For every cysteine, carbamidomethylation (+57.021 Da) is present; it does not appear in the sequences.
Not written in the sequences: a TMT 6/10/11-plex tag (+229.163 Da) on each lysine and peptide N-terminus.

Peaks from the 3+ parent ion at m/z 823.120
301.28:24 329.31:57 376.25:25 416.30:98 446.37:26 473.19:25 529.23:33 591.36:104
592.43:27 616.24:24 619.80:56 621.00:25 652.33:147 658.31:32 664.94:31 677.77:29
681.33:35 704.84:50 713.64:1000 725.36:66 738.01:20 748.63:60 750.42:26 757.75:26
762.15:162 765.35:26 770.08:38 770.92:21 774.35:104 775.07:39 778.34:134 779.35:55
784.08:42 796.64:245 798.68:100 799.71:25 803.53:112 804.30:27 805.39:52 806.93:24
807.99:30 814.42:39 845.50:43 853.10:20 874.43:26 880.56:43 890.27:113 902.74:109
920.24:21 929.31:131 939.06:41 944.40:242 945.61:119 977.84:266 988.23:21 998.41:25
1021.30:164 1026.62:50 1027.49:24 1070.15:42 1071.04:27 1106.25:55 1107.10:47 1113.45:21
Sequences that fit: {"VSPPPAPS(ph)PPKAPDTNK": "99%"}
Chemical formula: C100[13C]12H183N23[15N]3O33P; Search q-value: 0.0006; Taxon: Homo sapiens; Neutral mass: 2466.338 Da; Order taken from the database: P3-A6, P7-S8, P10-K11, P13-D14, T15-N16
Peak identities: 301.28 (a1), 329.31 (b1), 376.25 (y1), 416.30 (b2), 591.36 (y3), 652.33 (y14(3+) or y15-H3PO4(3+)), 664.94 (y8(2+)), 713.64 (y9(2+)), 748.63 (b11-H3PO4(2+)), 784.08 (b12-H3PO4(2+)), 796.64 (y11-H3PO4(2+)), 803.53 (y5), 845.50 (y11(2+)), 874.43 (y6), 880.56 (y13-H3PO4(2+)), 890.27 (b14-H3PO4(2+)), 929.31 (y14-H3PO4(2+) or y13(2+)), 939.06 (b14(2+)), 977.84 (y15-H3PO4(2+) or y14(2+)), 1021.30 (y16-H3PO4(2+)), 1026.62 (y15(2+)), 1070.15 (y16(2+))

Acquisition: Material from Homo sapiens was analysed. Sample details: strain: HEK293T; material: cells; extract: phosphopeptide enrichment (Fe-NTA); fraction: 6. Digestion protease: trypsin. Instrument used: Orbitrap Fusion Lumos. Fragmentation used: CID. Fragment masses are of low resolution, good to about 0.5 m/z.